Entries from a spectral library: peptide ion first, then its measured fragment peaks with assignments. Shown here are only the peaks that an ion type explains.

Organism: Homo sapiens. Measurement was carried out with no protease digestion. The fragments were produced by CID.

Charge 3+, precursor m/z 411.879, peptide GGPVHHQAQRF
[
373.87 (100) [y9+++];
462.23 (31) [y7++];
560.29 (29) [y9++];
393.70 (14) [y6++];
392.87 (12) [y10+++];
511.77 (12) [y8++];
521.28 (10) [y4];
406.20 (9) [precursor-NH3+++];
357.18 (7) [b7++];
450.25 (6) [y3];
325.18 (6) [y5++];
392.70 (4) [b8++];
166.08 (3) [y1]
]
Confidence: 99%

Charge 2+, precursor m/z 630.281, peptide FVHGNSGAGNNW
[
621.77 (100) [precursor-NH3++];
621.28 (43) [precursor-H2O++];
528.24 (42) [b11++];
770.36 (32) [b8];
941.42 (26) [b10];
1055.47 (25) [b11];
519.73 (22) [b11-NH3++];
319.14 (14) [y2];
827.37 (11) [b9];
705.29 (8) [y7];
555.26 (8) [b5];
699.31 (8) [b7];
519.22 (7) [b11-H2O++];
472.19 (7) [y4-H2O];
618.26 (7) [y6];
1038.44 (6) [b11-NH3];
490.20 (6) [y4];
384.20 (6) [b3];
561.24 (6) [y5];
642.29 (6) [b6];
302.11 (6) [y2-NH3];
473.18 (6) [y4-NH3]
]
Confidence: 99%

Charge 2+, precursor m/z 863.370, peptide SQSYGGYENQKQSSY
[
755.82 (100) [y13++];
854.39 (81) [y7];
764.32 (69) [b14-NH3++];
1370.59 (62) [b12];
983.44 (55) [y8];
612.29 (54) [y5];
1260.55 (52) [y11];
1242.53 (43) [b11];
729.31 (43) [b13++];
772.82 (40) [b14++];
1114.45 (32) [b10];
720.31 (30) [b13-H2O++];
854.85 (29) [precursor-NH3++];
1203.53 (28) [y10];
1225.52 (27) [b11-NH3];
1097.41 (23) [b10-NH3];
720.80 (20) [b13-NH3++];
685.79 (18) [b12++];
712.31 (16) [y12++]
]
Confidence: 99%

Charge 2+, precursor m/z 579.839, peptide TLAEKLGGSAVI
[
514.29 (100) [b11++];
944.54 (55) [y10];
464.76 (24) [b10++];
928.51 (24) [b10];
873.50 (16) [y9];
472.78 (13) [y10++];
215.14 (13) [b2];
505.29 (11) [b11-H2O++];
744.47 (11) [y8];
415.22 (11) [b4];
656.41 (10) [b6];
543.32 (10) [b5];
713.41 (9) [b7];
1027.57 (9) [b11];
455.75 (8) [b10-H2O++];
616.36 (8) [y7];
857.47 (6) [b9];
286.18 (5) [b3];
770.43 (4) [b8];
529.31 (4) [y11++];
231.17 (4) [y2];
503.28 (4) [y6];
442.26 (4) [int. LAEK];
420.73 (2) [b9-NH3++]
]
Confidence: 99%